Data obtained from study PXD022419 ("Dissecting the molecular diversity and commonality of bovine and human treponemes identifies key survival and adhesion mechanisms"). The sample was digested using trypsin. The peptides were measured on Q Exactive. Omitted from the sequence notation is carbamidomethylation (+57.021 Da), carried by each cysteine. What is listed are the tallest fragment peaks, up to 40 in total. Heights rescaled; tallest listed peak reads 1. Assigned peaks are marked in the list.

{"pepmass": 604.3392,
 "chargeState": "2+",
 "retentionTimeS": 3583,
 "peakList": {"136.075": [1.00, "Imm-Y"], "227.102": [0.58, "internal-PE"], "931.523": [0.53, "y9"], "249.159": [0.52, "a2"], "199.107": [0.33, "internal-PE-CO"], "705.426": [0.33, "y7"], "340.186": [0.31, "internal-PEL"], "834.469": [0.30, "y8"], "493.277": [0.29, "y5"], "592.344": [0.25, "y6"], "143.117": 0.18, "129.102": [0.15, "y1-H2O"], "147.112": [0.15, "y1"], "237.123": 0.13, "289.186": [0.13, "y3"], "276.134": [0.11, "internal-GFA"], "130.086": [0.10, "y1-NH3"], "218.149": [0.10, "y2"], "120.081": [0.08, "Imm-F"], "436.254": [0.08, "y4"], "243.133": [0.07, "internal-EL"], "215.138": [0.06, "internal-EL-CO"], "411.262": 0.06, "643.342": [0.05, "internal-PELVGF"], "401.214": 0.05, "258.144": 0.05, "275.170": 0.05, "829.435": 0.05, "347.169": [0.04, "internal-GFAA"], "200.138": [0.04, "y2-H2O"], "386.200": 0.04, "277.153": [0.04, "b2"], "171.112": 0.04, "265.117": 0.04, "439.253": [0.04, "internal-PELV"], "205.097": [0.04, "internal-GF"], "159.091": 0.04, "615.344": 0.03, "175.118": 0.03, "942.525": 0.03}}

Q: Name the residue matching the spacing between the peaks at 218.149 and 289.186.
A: Gap of 71.037 observed, consistent with residue mass 71.037 for alanine (A).

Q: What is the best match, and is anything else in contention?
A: IYPELVGFAAK [near certain, 99%]

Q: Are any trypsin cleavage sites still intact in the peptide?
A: None were missed.

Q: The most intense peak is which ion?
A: m/z 136.075 = Imm-Y; the immonium ion of tyrosine.